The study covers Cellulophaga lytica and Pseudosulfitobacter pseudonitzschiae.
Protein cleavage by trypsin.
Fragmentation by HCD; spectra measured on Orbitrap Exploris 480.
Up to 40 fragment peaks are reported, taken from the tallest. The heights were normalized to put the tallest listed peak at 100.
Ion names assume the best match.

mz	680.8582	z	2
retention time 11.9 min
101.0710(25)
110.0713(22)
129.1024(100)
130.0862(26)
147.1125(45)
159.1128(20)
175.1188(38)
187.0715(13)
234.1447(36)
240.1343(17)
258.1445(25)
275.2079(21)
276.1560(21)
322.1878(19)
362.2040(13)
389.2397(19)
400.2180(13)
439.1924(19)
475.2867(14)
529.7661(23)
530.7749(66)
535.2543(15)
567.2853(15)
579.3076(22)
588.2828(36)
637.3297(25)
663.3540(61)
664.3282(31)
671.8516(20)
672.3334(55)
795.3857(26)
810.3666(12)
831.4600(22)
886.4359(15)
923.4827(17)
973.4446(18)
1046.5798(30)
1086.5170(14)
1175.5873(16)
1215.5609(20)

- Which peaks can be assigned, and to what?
  147.1125 = y1 +K, 234.1447 = y2 +S, 362.2040 = y3 +Q, 475.2867 = y4 +L, 831.4600 = y7 +ENI, 1046.5798 = y9 +SK, 187.0715 = b2 +GE, 886.4359 = b8, 129.1024 = y1-H2O, 130.0862 = y1-NH3, 579.3076 = y10-NH3^2, 671.8516 = parent-H2O^2, 101.0710 = imm Q

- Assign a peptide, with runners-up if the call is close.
  #1 GEQSKENILQSK (prob. 99%)